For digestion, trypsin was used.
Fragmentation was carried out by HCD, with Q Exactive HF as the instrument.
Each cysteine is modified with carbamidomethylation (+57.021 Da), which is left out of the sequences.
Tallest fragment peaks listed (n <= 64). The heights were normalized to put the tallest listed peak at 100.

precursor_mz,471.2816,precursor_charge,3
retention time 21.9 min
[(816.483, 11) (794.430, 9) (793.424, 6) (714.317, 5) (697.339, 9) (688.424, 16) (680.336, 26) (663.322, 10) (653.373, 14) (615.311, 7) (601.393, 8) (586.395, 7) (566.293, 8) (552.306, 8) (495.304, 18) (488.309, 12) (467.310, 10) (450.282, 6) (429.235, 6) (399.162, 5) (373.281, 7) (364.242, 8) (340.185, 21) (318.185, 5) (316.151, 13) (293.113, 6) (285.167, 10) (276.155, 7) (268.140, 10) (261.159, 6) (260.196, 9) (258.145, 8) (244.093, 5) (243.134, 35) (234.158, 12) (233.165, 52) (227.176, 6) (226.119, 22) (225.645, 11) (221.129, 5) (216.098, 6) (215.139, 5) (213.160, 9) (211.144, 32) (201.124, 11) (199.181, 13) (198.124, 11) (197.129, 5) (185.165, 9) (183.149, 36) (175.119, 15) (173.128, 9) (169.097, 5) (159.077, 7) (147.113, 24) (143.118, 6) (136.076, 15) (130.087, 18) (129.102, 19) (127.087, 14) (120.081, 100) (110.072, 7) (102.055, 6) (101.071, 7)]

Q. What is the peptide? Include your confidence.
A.
- QRPITGASLDLIK, probability 99%

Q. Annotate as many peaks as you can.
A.
y1	147.113
y1-H2O	129.102
b4	495.304
y1-NH3	130.087
y6	688.424
b6	653.373
SLD internal	316.151
y4	488.309
y8	816.483
a4	467.310
b2-NH3	268.140
b2	285.167
y2	260.196
y5	601.393
a1	101.071
y3	373.281
GAS internal	216.098
SLDL internal	429.235
b6-H2O++	318.185

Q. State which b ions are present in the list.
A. b2, b4 and b6.

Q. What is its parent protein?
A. Large ribosomal subunit protein eL24A (RPL24A, P04449), residues 79 to 91; number of other genes with the same peptide: 1.

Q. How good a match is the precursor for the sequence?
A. Expected m/z 471.2804; deviation +2.5 ppm.

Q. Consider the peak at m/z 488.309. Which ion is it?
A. The identity of the m/z 488.309 peak is y4: the last 4 residues (DLIK), charge 1+.